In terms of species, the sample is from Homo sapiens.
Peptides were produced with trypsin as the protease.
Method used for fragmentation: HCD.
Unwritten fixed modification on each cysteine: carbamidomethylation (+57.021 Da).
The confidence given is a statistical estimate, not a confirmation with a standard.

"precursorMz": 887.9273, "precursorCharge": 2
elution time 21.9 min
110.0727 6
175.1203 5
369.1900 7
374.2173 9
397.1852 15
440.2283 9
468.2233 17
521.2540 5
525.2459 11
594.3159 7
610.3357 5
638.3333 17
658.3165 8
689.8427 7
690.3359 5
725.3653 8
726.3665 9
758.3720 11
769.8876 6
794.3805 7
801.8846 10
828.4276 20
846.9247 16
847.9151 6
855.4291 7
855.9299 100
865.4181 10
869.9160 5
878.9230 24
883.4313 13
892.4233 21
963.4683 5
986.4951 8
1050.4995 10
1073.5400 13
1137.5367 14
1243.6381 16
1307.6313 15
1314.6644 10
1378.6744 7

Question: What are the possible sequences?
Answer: ATSHAGLSSAPHHM[Oxidation]AQR
Match probability: 99%

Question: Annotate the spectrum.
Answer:
855.93  precursor-CH4SO^2+
878.92  precursor-H2O^2+
892.42  y7
828.43  y7-CH4SO
638.33  b7
468.22  b5
1243.64  y12-CH4SO
397.19  b4
1307.63  y12
1137.54  y10
883.43  b10
525.25  b6
758.37  y14^2+
865.42  b10-H2O
801.88  y15^2+
1050.50  y9
440.23  a5
374.22  y3
658.32  y5
725.37  b8
986.50  y9-CH4SO
369.19  a4
1378.67  y13
689.84  y13^2+
794.38  b9-H2O
594.32  y5-CH4SO
769.89  y15-CH4SO^2+
110.07  imm. H
175.12  y1
963.47  y8
521.25  y4
610.34  a7